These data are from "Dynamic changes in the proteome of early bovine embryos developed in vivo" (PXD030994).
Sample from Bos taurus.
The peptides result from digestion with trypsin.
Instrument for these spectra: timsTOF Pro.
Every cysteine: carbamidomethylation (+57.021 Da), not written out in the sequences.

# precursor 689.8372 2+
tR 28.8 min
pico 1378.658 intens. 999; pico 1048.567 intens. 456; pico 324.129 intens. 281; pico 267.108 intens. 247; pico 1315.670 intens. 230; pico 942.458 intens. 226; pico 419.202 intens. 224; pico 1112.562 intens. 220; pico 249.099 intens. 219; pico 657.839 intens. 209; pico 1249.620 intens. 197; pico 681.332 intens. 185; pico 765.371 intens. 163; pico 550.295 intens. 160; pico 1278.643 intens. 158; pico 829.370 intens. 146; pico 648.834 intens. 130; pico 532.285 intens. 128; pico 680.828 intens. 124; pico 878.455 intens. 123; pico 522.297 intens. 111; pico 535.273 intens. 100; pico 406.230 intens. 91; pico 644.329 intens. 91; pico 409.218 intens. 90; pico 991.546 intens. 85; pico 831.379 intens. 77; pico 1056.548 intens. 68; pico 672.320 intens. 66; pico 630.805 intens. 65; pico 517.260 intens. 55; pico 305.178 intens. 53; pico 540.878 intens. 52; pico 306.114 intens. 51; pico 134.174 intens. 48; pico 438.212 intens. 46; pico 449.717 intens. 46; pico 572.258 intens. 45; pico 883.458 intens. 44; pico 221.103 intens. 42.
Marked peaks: y(3) +SAK at 305.178, y(4) +T at 406.230, y(5) +E at 535.273, y(7) +FM(+15.99) at 829.370, y(8) +I at 942.458, y(10) +GL at 1112.562, y(11) +H at 1249.620, b(2) +EH at 267.108, b(3) +G at 324.129, b(5) +LI at 550.295, y(5)-H2O at 517.260, y(7)-CH4SO at 765.371, y(8)-CH4SO at 878.455, y(9)-CH4SO at 991.546, y(10)-CH4SO at 1048.567, b(2)-H2O at 249.099, b(3)-H2O at 306.114, b(4)-H2O at 419.202, b(5)-H2O at 532.285, b(10)-H2O²⁺ at 572.258, p-CH4SO²⁺ at 657.839, p-H2O²⁺ at 680.828, p-NH3²⁺ at 681.332, p at 1378.658
Best match: EHGLIFM(+15.99)ETSAK
Estimated probability: 99%
Close rivals: n/a
Formula: C60H95N15O20S; Mass error: -0.0 ppm; Matched intensity: 78%; Bonds covered: 8 of 11; Stretches of unproven order: F6-M7, S10-K12